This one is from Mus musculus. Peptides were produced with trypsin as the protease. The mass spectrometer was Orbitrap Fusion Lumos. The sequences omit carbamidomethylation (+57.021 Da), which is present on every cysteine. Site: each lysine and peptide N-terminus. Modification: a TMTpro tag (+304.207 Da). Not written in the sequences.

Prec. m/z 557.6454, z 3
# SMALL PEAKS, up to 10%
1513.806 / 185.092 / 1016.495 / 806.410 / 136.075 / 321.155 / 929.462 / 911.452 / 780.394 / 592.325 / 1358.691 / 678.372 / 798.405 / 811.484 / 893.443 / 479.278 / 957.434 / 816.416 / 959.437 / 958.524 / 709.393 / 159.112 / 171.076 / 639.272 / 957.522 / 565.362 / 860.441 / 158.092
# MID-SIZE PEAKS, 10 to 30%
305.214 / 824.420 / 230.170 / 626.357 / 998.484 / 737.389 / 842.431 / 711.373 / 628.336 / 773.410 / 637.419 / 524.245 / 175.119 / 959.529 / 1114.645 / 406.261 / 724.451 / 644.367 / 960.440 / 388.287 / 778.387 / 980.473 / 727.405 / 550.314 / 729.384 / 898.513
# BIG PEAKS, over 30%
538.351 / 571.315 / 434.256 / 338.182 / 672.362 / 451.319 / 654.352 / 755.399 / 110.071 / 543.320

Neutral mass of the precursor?
Applying (m/z − 1.00728) × 3 yields 1669.914 Da.

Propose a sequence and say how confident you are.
{"EHTTSSSVSK": "99%"}

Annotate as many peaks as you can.
110.071 imm. H
305.214 tag ion
406.261 a1
434.256 b1
451.319 y1
538.351 y2
543.320 a2
571.315 b2
637.419 y3
644.367 a3
654.352 b3-H2O
672.362 b3
724.451 y4
755.399 b4-H2O
773.410 b4
811.484 y5
842.431 b5-H2O
860.441 b5
898.513 y6
929.462 b6-H2O
1016.495 b7-H2O

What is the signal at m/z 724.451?
The m/z 724.451 peak is y4, meaning the last 4 residues (SVSK), charge 1+.

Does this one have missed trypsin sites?
Missed cleavages: none.

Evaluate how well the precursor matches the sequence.
Error in ppm: +0.7 (calculated m/z 557.6450).